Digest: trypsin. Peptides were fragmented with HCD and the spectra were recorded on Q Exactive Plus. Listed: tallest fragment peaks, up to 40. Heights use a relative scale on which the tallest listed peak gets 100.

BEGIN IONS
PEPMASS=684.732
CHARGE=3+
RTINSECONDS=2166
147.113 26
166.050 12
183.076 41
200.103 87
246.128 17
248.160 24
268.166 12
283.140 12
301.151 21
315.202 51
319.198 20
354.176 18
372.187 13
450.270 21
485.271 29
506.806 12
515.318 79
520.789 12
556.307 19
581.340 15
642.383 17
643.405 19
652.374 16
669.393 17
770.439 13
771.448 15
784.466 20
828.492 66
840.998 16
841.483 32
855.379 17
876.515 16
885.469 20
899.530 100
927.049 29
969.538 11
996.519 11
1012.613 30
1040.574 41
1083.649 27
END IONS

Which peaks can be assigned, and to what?
147.113 is y1; 248.160 is y2; 319.198 is y3; 515.318 is y5; 643.405 is y6; 828.492 is y8; 899.530 is y9; 450.270 is y9^2+; 1012.613 is y10; 506.806 is y10^2+; 1083.649 is y11; 784.466 is y15^2+; 840.998 is y16^2+; 876.515 is y17^2+; 927.049 is y18^2+; 200.103 is b2; 301.151 is b3; 372.187 is b4; 485.271 is b5; 841.483 is b8; 969.538 is b9; 1040.574 is b10; 520.789 is b10^2+; 183.076 is b2-NH3; 283.140 is b3-H2O; 354.176 is b4-H2O; 268.166 is int. PVA

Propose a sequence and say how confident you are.
AQTALKDLQAIAGQKPVATK (0.99)

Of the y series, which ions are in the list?
y1, y2, y3, y5, y6, y8, y9, y10, y11, y15, y16, y17 and y18.

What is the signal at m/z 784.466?
It is y15^2+ at m/z 784.466: the last 15 residues (KDLQAIAGQKPVATK), charge 2+.